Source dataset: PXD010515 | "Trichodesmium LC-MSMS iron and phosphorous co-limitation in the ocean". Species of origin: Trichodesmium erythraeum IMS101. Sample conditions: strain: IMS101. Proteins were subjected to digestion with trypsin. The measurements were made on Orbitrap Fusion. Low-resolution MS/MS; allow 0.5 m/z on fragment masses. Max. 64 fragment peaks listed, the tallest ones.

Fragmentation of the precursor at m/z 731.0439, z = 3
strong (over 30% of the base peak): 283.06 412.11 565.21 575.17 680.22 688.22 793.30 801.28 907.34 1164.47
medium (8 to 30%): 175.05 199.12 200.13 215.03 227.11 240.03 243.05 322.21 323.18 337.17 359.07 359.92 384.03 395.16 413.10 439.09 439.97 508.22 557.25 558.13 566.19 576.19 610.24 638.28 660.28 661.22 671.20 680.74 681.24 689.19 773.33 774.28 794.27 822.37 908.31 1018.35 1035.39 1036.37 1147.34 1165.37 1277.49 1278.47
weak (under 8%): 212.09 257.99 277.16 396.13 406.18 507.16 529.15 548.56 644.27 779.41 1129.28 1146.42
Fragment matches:
y1	175.05
a2	199.12
b2	227.11
y4 2+	283.06
y2	322.21
y3	508.22
y4	565.21
y4 isotope	566.19
a6	610.24
b6	638.28
y5	680.22
a7	773.33
y6	793.30
y6 isotope	794.27
b7	801.28
y7	907.34
y7 isotope	908.31
y8-NH3	1018.35
y8	1035.39
y8 isotope	1036.37
y9-H2O	1146.42
y9	1164.47
y9 isotope	1165.37
y10	1277.49
y10 isotope	1278.47
Potential peptides:
* ILPNAEYLIEQNLDGWFR, probability 0.99
Error: -0.5 ppm; Backbone bonds with an ion: 13 of 17; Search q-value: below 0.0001; Source protein: Abortive infection protein (Tery_2182, Q113B1); Residues: 179-196; Observed mass: 2190.110 Da; Residues whose order the peaks leave open: P3-E6